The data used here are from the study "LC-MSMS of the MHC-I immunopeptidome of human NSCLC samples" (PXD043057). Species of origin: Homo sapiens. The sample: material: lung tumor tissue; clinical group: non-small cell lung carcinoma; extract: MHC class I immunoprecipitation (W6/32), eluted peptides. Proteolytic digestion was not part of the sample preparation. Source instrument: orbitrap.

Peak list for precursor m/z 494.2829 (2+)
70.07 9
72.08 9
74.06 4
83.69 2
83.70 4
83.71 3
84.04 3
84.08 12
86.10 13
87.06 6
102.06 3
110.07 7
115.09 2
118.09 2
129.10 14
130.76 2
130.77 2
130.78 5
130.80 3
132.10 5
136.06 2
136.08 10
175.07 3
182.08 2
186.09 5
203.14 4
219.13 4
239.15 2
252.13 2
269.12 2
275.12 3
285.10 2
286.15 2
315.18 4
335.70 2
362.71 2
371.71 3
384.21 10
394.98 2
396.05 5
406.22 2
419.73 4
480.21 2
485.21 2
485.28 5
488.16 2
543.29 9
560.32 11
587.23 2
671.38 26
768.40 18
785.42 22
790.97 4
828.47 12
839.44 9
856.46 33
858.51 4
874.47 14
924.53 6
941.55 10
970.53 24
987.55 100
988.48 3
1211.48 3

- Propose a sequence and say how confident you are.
  ERVSAKNAL
Estimated probability: 99%

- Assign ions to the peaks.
  V immonium at 72.08 | E-H2O immonium at 84.04 | K-NH3 immonium at 84.08 | L/I immonium at 86.10 | N immonium at 87.06 | a1 at 102.06 | y1 at 132.10 | y2 at 203.14 | b2-NH3 at 269.12 | b2 at 286.15 | b7-H2O(2+) at 384.21 | b8-H2O(2+) at 419.73 | precursor-H2O(2+) at 485.28 | b5 at 543.29 | b6 at 671.38 | b7-NH3 at 768.40 | b7 at 785.42 | a8 at 828.47 | b8-NH3 at 839.44 | b8 at 856.46 | y8 at 858.51 | precursor at 987.55

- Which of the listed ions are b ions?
  b2, b5, b6, b7 and b8.